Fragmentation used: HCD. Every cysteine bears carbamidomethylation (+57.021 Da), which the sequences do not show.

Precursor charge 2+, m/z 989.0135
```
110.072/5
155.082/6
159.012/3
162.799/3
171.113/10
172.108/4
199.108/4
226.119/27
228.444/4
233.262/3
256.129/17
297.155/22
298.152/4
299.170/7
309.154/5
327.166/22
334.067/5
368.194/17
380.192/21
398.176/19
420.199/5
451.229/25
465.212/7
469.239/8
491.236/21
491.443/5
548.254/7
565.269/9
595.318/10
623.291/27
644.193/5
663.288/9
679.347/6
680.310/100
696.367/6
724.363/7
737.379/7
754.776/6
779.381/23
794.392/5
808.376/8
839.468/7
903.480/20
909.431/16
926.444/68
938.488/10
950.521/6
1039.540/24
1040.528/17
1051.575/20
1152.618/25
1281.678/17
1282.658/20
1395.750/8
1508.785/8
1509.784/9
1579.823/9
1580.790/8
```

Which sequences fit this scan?
#1 TPGAAANLELIFVGPQHAGN	very high

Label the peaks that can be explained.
{"398.176": "y4", "623.291": "y6", "680.310": "y7", "779.381": "y8", "926.444": "y9", "1039.540": "y10", "1152.618": "y11", "1281.678": "y12", "1508.785": "y14", "199.108": "b2", "256.129": "b3", "327.166": "b4", "469.239": "b6", "696.367": "b8", "938.488": "b10", "1051.575": "b11", "1579.823": "b16", "663.288": "y7-NH3", "909.431": "y9-NH3", "309.154": "b4-H2O", "380.192": "b5-H2O", "451.229": "b6-H2O", "565.269": "b7-H2O", "679.347": "b8-NH3", "808.376": "b9-NH3", "171.113": "a2", "299.170": "a4", "155.082": "internal PG", "226.119": "internal PQ", "297.155": "internal PGAA", "368.194": "internal PGAAA", "420.199": "internal GPQH", "491.236": "internal PQHAG", "110.072": "imm. H", "1509.784": "y14 isotope"}

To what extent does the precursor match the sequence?
The theoretical value, m/z 989.0131, yields a relative error of +0.4 ppm.

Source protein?
Alpha-1B-glycoprotein (A1BG, P04217), residues 448 to 467.